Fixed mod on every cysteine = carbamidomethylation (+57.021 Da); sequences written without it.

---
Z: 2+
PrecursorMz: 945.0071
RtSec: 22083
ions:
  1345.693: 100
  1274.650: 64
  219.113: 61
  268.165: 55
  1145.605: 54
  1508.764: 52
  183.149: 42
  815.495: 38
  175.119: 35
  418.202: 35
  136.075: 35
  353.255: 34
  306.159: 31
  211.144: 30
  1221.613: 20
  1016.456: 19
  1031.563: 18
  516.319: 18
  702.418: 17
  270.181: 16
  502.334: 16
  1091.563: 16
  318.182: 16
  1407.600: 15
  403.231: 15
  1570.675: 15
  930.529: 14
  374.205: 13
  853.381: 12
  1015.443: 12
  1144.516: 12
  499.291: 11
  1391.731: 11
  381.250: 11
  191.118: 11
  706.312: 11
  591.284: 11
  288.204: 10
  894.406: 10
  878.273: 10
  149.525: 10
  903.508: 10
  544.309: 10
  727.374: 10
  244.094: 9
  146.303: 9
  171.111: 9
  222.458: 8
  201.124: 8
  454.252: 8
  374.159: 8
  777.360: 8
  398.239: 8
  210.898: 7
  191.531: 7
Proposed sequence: IGPLYAENTDIAETLIR
Probability: 99%
Also possible: n/a
Molecular formula: C84H137N21O28 | Monoisotopic mass: 1887.9942 Da | Protein match: N-acetyltransferase domain-containing protein (TRIADDRAFT_61619, B3SBH5) | Position in protein: 184-200 | Observed mass: 1888.000 Da | Order taken from the database: I1-G2, A12-E13, T14-L15
What each peak is: 1345.693 = y12, 1274.650 = y11, 268.165 = b3, 1145.605 = y10, 1508.764 = y13, 183.149 = internal PL-CO, 815.495 = y7, 175.119 = y1, 136.075 = imm Y, 353.255 = a4, 211.144 = internal PL, 1031.563 = y9, 516.319 = a5, 702.418 = y6, 502.334 = y4, 930.529 = y8, 374.205 = internal PLY, 381.250 = b4, 288.204 = y2, 544.309 = b5, 244.094 = internal EN, 171.111 = b2

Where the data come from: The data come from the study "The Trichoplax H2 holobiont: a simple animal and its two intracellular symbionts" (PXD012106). Organism: Trichoplax sp. H2. Proteins were proteolysed with trypsin. Instrument and fragmentation method: Q Exactive, HCD.